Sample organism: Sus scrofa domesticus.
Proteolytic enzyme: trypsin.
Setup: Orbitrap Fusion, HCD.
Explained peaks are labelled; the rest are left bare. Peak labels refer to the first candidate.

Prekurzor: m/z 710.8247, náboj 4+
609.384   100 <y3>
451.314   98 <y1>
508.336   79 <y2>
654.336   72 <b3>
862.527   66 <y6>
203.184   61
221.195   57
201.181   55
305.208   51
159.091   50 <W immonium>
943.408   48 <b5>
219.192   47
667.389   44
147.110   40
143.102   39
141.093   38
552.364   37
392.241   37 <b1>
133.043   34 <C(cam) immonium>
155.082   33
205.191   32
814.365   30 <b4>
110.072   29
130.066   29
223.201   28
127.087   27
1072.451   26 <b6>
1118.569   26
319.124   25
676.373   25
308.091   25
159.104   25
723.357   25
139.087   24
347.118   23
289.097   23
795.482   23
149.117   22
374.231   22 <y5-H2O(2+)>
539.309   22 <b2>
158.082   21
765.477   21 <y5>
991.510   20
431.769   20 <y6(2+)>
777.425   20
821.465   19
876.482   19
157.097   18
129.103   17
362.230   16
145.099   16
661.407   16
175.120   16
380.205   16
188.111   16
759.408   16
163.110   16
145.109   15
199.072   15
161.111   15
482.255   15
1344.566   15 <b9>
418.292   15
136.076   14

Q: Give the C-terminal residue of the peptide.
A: The residue is lysine (K).

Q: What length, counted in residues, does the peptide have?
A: Residue count: 19.

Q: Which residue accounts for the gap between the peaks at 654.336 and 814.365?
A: Gap of 160.029 observed, consistent with residue mass 160.031 for cysteine (C) with carbamidomethylation.

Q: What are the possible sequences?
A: (itraq8)-SFDC(cam)EESGQC(cam)WC(cam)QPGVTGK(itraq8)
Assignment confidence: 99%

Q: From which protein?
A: Laminin subunit alpha-2 (A0A8D1AS40), residues 1087 to 1105; it is shared, with other genes numbering 34.